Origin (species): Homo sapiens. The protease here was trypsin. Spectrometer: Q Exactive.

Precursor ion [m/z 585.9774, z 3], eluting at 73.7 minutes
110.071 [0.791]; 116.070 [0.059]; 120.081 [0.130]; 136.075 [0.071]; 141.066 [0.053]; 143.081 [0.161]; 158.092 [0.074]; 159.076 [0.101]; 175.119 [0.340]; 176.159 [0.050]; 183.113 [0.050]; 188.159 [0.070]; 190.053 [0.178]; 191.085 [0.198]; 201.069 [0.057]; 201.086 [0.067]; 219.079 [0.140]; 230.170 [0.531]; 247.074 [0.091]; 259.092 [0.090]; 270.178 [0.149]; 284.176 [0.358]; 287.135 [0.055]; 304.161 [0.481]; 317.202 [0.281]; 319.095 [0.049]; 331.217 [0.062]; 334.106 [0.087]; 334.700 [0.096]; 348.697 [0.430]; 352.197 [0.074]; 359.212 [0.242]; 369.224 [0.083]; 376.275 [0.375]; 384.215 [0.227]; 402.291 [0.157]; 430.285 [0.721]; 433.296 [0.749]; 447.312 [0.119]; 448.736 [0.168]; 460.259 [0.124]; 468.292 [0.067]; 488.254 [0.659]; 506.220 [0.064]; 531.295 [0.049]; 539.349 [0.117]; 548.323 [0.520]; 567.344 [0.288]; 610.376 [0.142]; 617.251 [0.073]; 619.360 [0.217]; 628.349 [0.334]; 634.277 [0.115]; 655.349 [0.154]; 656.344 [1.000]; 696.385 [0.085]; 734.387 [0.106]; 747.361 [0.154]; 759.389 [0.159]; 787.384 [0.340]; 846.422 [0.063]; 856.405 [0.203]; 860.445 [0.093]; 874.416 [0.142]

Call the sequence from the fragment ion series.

Precursor: m/z 585.9774; charge: 3+; neutral mass: 1754.910 Da.

Here is the y series, read from the C-terminus and starting from water plus a proton (19.018):
y1 175.119: +156.101 = R
y2 304.161: +129.042 = E
y4 506.220: +202.059 = tentatively A + M, or D + S, order unknown
y5 634.277: +128.057 = Q
y6 747.361: +113.084 = L/I
y7 860.445: +113.084 = L/I
Subtracting the last y ion from MH+: 895.47 = residues left unassigned

The b ladder begins at 1.007 (a proton) and is read from the N-terminus:
b1 317.202: +316.195 = S with the terminal +229.16
b2 430.285: +113.083 = L/I
b3 567.344: +137.059 = H
b4 696.385: +129.041 = E

From b 696.385, y 860.445 and the neutral mass: 200.09 = tentatively A + E, order unknown

From these steps alone: [TMT6plex]-SLHE[gap 200.09]LLQ[gap 202.059]ER. Any L could be I.

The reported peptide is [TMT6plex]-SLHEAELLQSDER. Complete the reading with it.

AE accounts for the 200.09 gap (calc. 200.080).
SD accounts for the 202.059 gap (calc. 202.059).
Calculated mass 1754.900 Da; observed 1754.910 Da.

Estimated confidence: good, 90%
Identified fragments:
| m/z | ion |
|---|---|
| 110.071 | H immonium |
| 158.092 | y1-17 |
| 175.119 | y1 |
| 230.170 | cleaved tag |
| 284.176 | b3^2+ |
| 287.135 | y2-17 |
| 304.161 | y2 |
| 317.202 | b1 |
| 348.697 | b4^2+ |
| 384.215 | b5^2+ |
| 402.291 | a2 |
| 430.285 | b2 |
| 448.736 | b6^2+ |
| 506.220 | y4 |
| 539.349 | a3 |
| 567.344 | b3 |
| 617.251 | y5-17 |
| 634.277 | y5 |
| 696.385 | b4 |
| 747.361 | y6 |
| 860.445 | y7 |